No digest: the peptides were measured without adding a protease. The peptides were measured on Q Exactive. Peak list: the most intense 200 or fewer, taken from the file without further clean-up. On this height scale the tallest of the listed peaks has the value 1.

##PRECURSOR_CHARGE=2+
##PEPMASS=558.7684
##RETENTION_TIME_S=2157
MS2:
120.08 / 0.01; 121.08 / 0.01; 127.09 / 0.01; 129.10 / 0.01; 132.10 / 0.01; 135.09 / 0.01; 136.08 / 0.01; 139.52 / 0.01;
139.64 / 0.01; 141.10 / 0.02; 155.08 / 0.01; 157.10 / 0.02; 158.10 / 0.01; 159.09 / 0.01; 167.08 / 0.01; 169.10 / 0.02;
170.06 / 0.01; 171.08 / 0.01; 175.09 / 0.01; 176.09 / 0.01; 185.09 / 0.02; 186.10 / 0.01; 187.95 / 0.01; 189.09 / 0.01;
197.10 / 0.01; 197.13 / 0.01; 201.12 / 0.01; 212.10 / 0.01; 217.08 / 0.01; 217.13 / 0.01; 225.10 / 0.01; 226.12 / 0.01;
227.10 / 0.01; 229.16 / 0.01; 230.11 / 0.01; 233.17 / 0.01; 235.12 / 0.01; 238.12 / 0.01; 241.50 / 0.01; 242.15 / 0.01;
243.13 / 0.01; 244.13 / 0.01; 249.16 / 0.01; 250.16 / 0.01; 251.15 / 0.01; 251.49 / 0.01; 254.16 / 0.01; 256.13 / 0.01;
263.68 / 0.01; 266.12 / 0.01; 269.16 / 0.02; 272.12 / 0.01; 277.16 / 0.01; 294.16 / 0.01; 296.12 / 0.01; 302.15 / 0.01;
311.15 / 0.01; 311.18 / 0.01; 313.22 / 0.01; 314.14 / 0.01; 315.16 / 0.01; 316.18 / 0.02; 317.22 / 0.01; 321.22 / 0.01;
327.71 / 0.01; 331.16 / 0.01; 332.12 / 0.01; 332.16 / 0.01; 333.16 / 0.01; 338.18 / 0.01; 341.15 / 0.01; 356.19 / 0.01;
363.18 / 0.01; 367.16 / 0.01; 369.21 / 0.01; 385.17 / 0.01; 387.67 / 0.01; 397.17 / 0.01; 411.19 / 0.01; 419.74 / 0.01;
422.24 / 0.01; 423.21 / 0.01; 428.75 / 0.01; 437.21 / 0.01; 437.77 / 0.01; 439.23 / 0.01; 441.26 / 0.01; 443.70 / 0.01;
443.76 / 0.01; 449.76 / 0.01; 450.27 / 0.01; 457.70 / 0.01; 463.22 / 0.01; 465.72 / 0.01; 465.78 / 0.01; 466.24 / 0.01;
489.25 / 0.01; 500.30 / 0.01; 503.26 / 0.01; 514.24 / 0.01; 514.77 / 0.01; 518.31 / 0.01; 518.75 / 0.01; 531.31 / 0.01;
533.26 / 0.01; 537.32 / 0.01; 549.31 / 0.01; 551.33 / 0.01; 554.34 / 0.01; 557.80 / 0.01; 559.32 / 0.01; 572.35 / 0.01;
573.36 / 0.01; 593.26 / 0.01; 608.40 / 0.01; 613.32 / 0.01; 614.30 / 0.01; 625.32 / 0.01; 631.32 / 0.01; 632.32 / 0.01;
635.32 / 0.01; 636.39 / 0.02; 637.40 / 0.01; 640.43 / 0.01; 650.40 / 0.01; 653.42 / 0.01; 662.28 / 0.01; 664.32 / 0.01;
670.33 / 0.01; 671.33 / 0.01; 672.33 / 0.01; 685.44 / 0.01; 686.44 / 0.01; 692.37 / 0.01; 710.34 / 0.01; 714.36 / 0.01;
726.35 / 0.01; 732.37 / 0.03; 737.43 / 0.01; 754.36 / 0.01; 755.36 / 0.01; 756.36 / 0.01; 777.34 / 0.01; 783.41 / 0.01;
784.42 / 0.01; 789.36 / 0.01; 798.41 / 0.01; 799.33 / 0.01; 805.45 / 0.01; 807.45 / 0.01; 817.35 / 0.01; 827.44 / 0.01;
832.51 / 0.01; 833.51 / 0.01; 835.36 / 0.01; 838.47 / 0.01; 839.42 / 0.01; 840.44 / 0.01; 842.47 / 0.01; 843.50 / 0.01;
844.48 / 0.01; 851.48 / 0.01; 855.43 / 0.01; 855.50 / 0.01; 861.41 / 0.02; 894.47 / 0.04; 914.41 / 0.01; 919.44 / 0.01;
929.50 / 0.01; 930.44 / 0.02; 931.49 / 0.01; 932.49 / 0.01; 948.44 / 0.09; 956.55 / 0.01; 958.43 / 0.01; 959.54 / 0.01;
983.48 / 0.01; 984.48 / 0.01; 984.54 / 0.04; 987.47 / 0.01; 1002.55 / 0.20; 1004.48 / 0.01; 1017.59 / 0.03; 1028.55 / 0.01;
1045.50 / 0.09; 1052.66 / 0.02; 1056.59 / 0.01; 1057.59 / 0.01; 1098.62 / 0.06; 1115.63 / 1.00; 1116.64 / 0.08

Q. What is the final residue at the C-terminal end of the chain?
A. Leucine or isoleucine (L/I).

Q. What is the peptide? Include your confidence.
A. APSETQFSHL (prob. 99%)

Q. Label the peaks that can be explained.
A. 132.10 [y1+] | 141.10 [a2+] | 169.10 [b2+] | 238.12 [b3-H2O+] | 251.15 [y2-H2O+] | 256.13 [b3+] | 269.16 [y2+] | 338.18 [y3-H2O+] | 356.19 [y3+] | 367.16 [b4-H2O+] | 385.17 [b4+] | 465.72 [y8-H2O++] | 503.26 [y4+] | 514.24 [y9-H2O++] | 614.30 [y5-NH3+] | 631.32 [y5+] | 632.32 [y5+ iso1] | 714.36 [y6-H2O+] | 732.37 [y6+] | 861.41 [y7+] | 948.44 [y8+] | 1045.50 [y9+]

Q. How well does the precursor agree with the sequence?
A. Error -2.2 ppm vs. calculated m/z 558.7696.

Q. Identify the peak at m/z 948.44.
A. Peak m/z 948.44 -> y8+: the last 8 residues (SETQFSHL), charge 1+.

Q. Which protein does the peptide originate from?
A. Germinal center-associated signaling and motility protein (GCSAM, Q8N6F7), residues 169 to 178.

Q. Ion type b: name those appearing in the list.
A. b2, b3 and b4.